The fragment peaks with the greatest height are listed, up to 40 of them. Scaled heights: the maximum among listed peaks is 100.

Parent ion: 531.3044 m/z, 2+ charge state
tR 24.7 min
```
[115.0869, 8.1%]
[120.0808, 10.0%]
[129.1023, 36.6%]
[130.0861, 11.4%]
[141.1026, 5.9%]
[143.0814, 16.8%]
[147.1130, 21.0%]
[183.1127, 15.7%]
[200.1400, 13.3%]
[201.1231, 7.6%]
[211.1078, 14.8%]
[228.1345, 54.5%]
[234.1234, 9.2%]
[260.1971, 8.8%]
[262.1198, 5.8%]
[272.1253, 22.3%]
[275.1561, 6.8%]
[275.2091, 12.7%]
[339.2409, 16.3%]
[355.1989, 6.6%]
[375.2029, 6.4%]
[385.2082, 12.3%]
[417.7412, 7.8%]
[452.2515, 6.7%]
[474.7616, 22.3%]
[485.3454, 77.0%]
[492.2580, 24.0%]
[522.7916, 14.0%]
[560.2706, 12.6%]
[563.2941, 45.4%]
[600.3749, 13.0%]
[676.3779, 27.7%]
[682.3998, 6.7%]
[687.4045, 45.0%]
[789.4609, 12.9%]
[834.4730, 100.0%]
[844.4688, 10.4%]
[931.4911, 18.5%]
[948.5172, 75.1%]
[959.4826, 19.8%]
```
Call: INFSDPLKK - secure
Elemental formula: C49H80N12O14; Precursor error: +2.4 ppm; Intensity explained: 68%; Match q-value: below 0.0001; Protein match: Alpha-2-macroglobulin domain protein (Celly_1124, F0RFK4); Position in protein: 255-263; Taxon: Cellulophaga lytica; Order not shown by the fragments: P6-L7
Marked peaks:
- 147.1130: y1+
- 275.2091: y2+
- 485.3454: y4+
- 600.3749: y5+
- 687.4045: y6+
- 834.4730: y7+
- 417.7412: y7++
- 948.5172: y8+
- 474.7616: y8++
- 228.1345: b2+
- 375.2029: b3+
- 129.1023: y1-H2O+
- 130.0861: y1-NH3+
- 931.4911: y8-NH3+
- 211.1078: b2-NH3+
- 200.1400: a2+
- 522.7916: precursor-NH3++
- 234.1234: int(NF-CO)
- 262.1198: int(NF)
- 339.2409: int(PLK)
- 120.0808: imm(F)
Likely co-fragmented peptide: AAELIAGPYR (2+, m/z 530.79): b2+ 143.0814, b3+ 272.1253, b4+ 385.2082, y4+ 492.2580, y5+ 563.2941, y6+ 676.3779, y7+ 789.4609

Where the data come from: The study's record names Cellulophaga lytica and Pseudosulfitobacter pseudonitzschiae. Sample details: material: cells from agar colonies; medium: RMAR agar (1.2% agar). Proteolysis: trypsin. How were the spectra acquired? On Orbitrap Exploris 480, using HCD.